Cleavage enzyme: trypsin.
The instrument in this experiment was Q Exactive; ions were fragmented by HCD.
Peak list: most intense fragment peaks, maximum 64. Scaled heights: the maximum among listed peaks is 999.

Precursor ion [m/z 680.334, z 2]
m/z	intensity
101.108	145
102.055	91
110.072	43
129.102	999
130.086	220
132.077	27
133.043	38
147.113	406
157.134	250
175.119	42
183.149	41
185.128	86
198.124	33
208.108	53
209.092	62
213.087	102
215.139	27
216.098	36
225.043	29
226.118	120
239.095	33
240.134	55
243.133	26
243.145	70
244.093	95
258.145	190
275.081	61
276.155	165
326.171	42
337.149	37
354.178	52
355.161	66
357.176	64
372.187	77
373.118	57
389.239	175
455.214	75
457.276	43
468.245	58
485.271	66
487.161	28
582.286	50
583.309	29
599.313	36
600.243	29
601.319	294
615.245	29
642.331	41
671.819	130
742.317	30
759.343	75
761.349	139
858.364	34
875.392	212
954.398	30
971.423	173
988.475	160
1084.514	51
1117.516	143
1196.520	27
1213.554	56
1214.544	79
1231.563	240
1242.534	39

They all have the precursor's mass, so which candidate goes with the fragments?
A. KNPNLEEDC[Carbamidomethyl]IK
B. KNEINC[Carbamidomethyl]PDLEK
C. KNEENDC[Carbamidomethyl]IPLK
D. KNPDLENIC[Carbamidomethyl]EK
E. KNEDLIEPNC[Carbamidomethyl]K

B
How many b and y ions match? 5 for A, 17 for B, 7 for C, 7 for D and 7 for E.

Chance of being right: 0.99
Matched peaks:
- 101.108: a1
- 102.055: imm E
- 129.102: y1-H2O
- 130.086: y1-NH3
- 133.043: imm C(cam)
- 147.113: y1
- 213.087: internal PD
- 215.139: internal EI-CO
- 216.098: internal NE-CO
- 226.118: b2-NH3
- 243.133: internal EI
- 243.145: b2
- 244.093: internal NE
- 258.145: y2-H2O
- 275.081: internal NC[Carbamidomethyl]
- 276.155: y2
- 326.171: internal PDL
- 354.178: b3-H2O
- 355.161: b3-NH3
- 357.176: internal NEI
- 372.187: b3
- 373.118: internal C[Carbamidomethyl]PD
- 389.239: y3
- 455.214: internal PDLE
- 457.276: a4
- 468.245: b4-NH3
- 485.271: b4
- 487.161: internal NC[Carbamidomethyl]PD
- 582.286: b5-NH3
- 583.309: y5-H2O
- 599.313: b5
- 601.319: y5
- 671.819: parent-NH3++
- 742.317: b6-NH3
- 759.343: b6
- 761.349: y6
- 858.364: y7-NH3
- 875.392: y7
- 954.398: b8-NH3
- 971.423: b8
- 988.475: y8
- 1084.514: b9
- 1117.516: y9
- 1196.520: b10-NH3
- 1213.554: b10
- 1214.544: y10-NH3
- 1231.563: y10